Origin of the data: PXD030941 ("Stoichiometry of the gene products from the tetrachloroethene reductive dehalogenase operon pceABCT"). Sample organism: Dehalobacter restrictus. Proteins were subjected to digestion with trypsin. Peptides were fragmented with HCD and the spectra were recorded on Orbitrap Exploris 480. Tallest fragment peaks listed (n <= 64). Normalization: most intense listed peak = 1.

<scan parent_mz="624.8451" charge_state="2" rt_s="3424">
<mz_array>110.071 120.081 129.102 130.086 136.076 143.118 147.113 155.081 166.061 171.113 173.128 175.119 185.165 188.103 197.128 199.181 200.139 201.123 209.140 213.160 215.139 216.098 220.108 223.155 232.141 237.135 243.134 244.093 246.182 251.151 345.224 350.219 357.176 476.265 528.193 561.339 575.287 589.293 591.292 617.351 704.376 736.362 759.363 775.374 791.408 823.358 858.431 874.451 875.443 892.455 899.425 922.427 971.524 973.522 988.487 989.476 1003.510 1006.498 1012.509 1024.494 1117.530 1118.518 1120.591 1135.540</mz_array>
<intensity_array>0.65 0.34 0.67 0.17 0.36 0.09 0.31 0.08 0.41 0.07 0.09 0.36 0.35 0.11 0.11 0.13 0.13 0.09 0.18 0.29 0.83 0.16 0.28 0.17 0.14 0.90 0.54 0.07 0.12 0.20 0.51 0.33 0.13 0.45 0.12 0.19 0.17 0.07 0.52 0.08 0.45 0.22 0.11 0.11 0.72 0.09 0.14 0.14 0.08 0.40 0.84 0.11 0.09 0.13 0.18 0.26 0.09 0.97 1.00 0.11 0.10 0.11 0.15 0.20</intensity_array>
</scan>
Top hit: KFENILEEVK
ID confidence: 90%
Modifications: none
Precursor error: -0.4 ppm
Backbone bonds with an ion: 5 of 9
Neutral mass: 1247.676 Da
Residues whose order the peaks leave open: E3-I5, L6-E8
Assignments: y1-H2O 129.102; imm(F) 120.081; y1 147.113; y1-NH3 130.086; y9 1120.591; y8 973.522; y2 246.182; b8 1003.510; y5 617.351